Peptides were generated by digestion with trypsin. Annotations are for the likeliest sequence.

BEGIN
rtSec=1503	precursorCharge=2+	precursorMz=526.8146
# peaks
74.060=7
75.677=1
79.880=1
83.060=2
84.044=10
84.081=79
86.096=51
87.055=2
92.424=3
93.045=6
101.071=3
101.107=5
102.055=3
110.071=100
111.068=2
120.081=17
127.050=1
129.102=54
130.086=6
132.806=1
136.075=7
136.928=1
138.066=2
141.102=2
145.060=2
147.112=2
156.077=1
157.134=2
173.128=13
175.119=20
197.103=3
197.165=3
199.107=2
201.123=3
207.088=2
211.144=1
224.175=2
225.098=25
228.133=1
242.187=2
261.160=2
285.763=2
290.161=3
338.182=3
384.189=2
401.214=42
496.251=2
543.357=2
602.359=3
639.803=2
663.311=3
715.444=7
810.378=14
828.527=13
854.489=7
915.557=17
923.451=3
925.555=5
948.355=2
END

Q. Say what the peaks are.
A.
  74.06 imm T
  86.10 imm L/I
  87.06 imm N
  110.07 imm H
  173.13 internal-SL-CO
  175.12 y(1)
  197.10 a(2)
  201.12 internal-SL
  207.09 b(2)-H2O
  225.10 b(2)
  228.13 internal-LN
  338.18 b(3)
  602.36 y(5)
  715.44 y(6)
  828.53 y(7)
  915.56 y(8)

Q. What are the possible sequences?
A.
  HSLLNVLTR (confidence 99%)

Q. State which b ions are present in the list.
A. b2 and b3.

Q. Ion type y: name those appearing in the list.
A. y1, y5, y6, y7 and y8.

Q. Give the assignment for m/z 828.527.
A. mz=828.527; ion=y(7); description=the last 7 residues (LLNVLTR), charge 1+